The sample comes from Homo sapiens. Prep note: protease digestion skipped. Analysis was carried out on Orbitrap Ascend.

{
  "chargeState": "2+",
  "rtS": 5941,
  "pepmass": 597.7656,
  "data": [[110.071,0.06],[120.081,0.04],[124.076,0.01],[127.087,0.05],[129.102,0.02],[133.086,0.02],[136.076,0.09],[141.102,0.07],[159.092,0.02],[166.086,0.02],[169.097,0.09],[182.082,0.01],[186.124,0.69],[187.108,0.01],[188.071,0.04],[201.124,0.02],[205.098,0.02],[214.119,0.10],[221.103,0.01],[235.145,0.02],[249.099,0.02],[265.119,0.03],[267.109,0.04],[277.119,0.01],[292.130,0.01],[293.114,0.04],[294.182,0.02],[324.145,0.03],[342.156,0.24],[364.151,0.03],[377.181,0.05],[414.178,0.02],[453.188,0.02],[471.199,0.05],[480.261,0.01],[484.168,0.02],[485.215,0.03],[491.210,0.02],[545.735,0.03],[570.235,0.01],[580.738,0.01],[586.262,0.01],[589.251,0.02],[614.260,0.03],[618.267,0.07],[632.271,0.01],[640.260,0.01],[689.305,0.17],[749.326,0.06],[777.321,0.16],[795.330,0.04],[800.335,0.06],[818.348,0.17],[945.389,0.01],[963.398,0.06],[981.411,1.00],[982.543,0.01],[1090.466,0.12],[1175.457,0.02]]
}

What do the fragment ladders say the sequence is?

With a charge of 2+, the precursor at m/z 597.7656 amounts to 1193.517 Da as a neutral molecule.

y ladder from the C-terminus, baseline water + proton = 19.018:
y1 205.098: +186.080 = W
y2 342.156: +137.058 = H
y3 471.199: +129.043 = E
y4 618.267: +147.068 = F
y5 689.305: +71.038 = A
y6 818.348: +129.043 = E
y7 981.411: +163.063 = Y
Gap between the last y ion and the whole peptide (MH+): 213.11 = a mass that would fit G + R, or N + V

b series, N-terminal residue first, counted from a proton (1.007):
b2 214.119: +213.112 = a mass that would fit G + R, or N + V
b3 377.181: +163.062 = Y

So far the sequence reads [213.112 Da]YEAFEHW, with masses in place of the unread parts.

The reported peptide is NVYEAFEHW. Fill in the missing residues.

- NV: calculated 213.111, observed 213.112
Its calculated mass is 1193.514 Da, and the precursor gives 1193.517.

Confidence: near certain, 99%
Peak identities: 205.098 y1, 342.156 y2, 471.199 y3, 618.267 y4, 689.305 y5, 818.348 y6, 981.411 y7, 491.210 y7++, 214.119 b2, 377.181 b3, 324.145 y2-H2O, 453.188 y3-H2O, 800.335 y6-H2O, 963.398 y7-H2O, 186.124 a2, 589.251 parent-NH3++, 249.099 int. EH-H2O, 265.119 int. YE-CO, 267.109 int. EH, 277.119 int. FE, 293.114 int. YE, 364.151 int. YEA, 414.178 int. FEH, 485.215 int. AFEH, 110.071 immonium H, 120.081 immonium F, 136.076 immonium Y, 159.092 immonium W